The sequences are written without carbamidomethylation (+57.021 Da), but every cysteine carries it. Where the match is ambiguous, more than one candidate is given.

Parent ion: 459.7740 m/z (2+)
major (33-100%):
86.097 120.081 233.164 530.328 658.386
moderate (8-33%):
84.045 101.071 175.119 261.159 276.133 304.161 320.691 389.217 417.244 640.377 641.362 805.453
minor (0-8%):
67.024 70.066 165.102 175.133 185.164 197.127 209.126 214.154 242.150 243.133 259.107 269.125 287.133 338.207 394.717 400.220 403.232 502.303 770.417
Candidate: LFQLLER, 0.99
Chemical formula: C43H71N11O11
Matched intensity: 96%
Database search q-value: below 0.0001
Assignments:
| m/z | ion |
|---|---|
| 175.119 | y1 |
| 304.161 | y2 |
| 417.244 | y3 |
| 530.328 | y4 |
| 658.386 | y5 |
| 805.453 | y6 |
| 403.232 | y6 2+ |
| 261.159 | b2 |
| 389.217 | b3 |
| 502.303 | b4 |
| 287.133 | y2-NH3 |
| 400.220 | y3-NH3 |
| 640.377 | y5-H2O |
| 641.362 | y5-NH3 |
| 320.691 | y5-H2O 2+ |
| 394.717 | y6-NH3 2+ |
| 233.164 | a2 |
| 214.154 | int. QL-CO |
| 242.150 | int. QL |
| 243.133 | int. LE |
| 276.133 | int. FQ |
| 84.045 | imm E-H2O |
| 86.097 | imm L/I |
| 101.071 | imm Q |
| 120.081 | imm F |

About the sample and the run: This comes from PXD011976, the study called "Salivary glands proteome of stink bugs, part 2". The origin of the sample is Nezara viridula. The peptides come from proteins digested with trypsin. Note that the instrument was Q Exactive Plus.